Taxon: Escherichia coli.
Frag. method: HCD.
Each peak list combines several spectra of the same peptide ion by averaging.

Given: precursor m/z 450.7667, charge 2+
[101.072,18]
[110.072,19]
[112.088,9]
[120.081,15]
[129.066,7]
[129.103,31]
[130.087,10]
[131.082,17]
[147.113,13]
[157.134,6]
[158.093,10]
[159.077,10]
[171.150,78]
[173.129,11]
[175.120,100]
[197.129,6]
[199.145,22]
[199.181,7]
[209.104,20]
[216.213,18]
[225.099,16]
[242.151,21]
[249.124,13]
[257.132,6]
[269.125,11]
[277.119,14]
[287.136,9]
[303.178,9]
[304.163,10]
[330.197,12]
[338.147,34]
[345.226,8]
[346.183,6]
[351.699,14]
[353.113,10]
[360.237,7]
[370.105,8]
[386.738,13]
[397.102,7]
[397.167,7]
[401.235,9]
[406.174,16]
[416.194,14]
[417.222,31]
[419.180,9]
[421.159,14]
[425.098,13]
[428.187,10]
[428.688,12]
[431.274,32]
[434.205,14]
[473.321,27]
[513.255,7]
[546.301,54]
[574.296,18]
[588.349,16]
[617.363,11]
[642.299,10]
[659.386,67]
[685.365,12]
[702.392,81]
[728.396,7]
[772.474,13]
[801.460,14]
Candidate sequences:
1. GAIIDKQR: 0.95
Modified residues: none; Calculated mass: 899.5189 Da; From protein: Uracil-DNA glycosylase (ung, P12295); Protein's organism: Escherichia coli; Residues whose order the peaks leave open: G1-A2
Fragment annotation: 101.07 = a2 | 112.09 = R-NH3 immonium | 129.07 = b2 | 158.09 = y1-NH3 | 175.12 = y1 | 242.15 = b3 | 303.18 = y2 | 330.20 = y5++ | 386.74 = y6++ | 431.27 = y3 | 546.30 = y4 | 659.39 = y5 | 772.47 = y6
Further peaks fit a co-eluting peptide: VVNDLGRK (2+), giving 147.11 = y1 | 199.15 = b2 | 360.24 = y3 | 473.32 = y4 | 588.35 = y5 | 702.39 = y6 | 801.46 = y7